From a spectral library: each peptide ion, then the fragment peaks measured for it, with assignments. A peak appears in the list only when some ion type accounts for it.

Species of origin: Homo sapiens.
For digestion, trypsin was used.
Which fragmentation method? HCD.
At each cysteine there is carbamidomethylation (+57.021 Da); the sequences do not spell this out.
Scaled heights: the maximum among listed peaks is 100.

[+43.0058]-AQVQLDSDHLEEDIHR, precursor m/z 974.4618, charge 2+
175.1195	38	y1
228.1348	21	internal QV
243.1093	100	b2
312.1786	19	y2
325.1516	13	b3-NH3
342.1777	53	b3
425.2625	58	y3
540.2889	23	y4
669.3327	25	y5
795.3682	15	y13-NH3++
798.3751	36	y6
911.4603	35	y7
1048.5193	66	y8
1163.5448	15	y9
1250.5775	50	y10
1365.6055	67	y11
1478.6896	55	y12
1588.7358	13	y13-H2O
1589.7267	17	y13-NH3
1606.7499	27	y13
1705.8090	13	y14
ID confidence: 0.99

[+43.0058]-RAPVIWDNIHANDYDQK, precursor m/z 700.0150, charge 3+
110.0714	86	H immonium
129.1023	83	y1-H2O
130.0862	29	y1-NH3
136.0758	21	Y immonium
147.1128	55	y1
159.0917	29	W immonium
257.1609	39	y2-H2O
258.1449	100	y2-NH3
275.1716	70	y2
467.2722	26	b4
553.2617	24	y4
580.3567	72	b5
782.3315	19	y6
853.3693	56	y7
881.4634	39	b7
990.4276	45	y8
995.5054	42	b8
1108.5868	46	b9
ID confidence: 0.99